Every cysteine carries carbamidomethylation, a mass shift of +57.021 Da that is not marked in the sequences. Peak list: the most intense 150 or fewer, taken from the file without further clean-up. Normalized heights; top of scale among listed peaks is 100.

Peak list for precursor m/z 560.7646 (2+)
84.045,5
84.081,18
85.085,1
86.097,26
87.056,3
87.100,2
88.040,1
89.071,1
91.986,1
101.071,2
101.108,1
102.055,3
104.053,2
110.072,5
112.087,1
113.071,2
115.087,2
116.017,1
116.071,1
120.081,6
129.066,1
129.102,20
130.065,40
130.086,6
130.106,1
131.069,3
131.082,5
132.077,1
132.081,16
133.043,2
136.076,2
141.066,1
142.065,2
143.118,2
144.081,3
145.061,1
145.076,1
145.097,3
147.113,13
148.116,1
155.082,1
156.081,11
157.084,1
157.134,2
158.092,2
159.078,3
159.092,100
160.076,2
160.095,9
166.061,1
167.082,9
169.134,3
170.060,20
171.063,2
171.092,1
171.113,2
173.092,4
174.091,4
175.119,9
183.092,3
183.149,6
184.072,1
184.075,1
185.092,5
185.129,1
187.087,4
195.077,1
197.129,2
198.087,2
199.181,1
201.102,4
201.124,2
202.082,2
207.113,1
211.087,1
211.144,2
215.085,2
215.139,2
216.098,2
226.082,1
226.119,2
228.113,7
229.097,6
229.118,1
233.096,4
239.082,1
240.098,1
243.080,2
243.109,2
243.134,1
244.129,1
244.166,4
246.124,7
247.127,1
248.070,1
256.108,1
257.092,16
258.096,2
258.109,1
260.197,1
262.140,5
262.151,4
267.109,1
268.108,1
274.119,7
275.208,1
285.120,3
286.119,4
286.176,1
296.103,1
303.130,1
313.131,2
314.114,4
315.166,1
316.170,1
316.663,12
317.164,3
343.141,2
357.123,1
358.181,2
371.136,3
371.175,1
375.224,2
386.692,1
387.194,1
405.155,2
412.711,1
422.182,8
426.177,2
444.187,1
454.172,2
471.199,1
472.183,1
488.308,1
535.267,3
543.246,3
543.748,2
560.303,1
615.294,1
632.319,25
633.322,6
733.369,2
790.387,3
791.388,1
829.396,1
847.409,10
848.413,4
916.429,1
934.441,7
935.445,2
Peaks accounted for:
* 175.119 = y1
* 262.151 = y2
* 422.182 = y3
* 535.267 = y4
* 632.319 = y5
* 316.663 = y5++
* 733.369 = y6
* 790.387 = y7
* 847.409 = y8
* 934.441 = y9
* 274.119 = b2
* 158.092 = y1-NH3
* 405.155 = y3-NH3
* 615.294 = y5-NH3
* 358.181 = y6-H2O++
* 386.692 = y7-H2O++
* 829.396 = y8-H2O
* 916.429 = y9-H2O
* 256.108 = b2-H2O
* 313.131 = b3-H2O
* 471.199 = b5-H2O
* 246.124 = a2
* 131.082 = int(GT-CO)
* 141.066 = int(GT-H2O)
* 145.061 = int(SG)
* 159.078 = int(GT)
* 183.149 = int(PI-CO)
* 184.072 = int(SGG-H2O)
* 198.087 = int(GGT-H2O)
* 202.082 = int(SGG)
* 211.144 = int(PI)
* 216.098 = int(GGT)
* 248.070 = int(CS)
* 303.130 = int(SGGT)
* 371.175 = int(PIC)
* 86.097 = imm L/I
* 112.087 = imm R-NH3
* 133.043 = imm C(cam)
* 159.092 = imm W
* 87.100 = imm L/I isotope
* 160.095 = imm W isotope
* 247.127 = a2 isotope
* 317.164 = y5++ isotope
* 387.194 = y7-H2O++ isotope
* 633.322 = y5 isotope
* 791.388 = y7 isotope
* 848.413 = y8 isotope
* 935.445 = y9 isotope
Candidates, best first:
1. WSGGTPICSR - confident, 99%
Error: +1.4 ppm | Explained intensity: 45% | Cleavages seen: 9 of 9 | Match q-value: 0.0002 | Precursor neutral mass: 1119.515 Da | Order not shown by the fragments: none

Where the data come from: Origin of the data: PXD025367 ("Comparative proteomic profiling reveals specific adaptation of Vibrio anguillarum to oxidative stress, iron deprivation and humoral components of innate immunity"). Recorded for this sample: organism: Vibrio anguillarum. The digesting enzyme was trypsin. The measurements used Q Exactive as the mass spectrometer and HCD for fragmentation.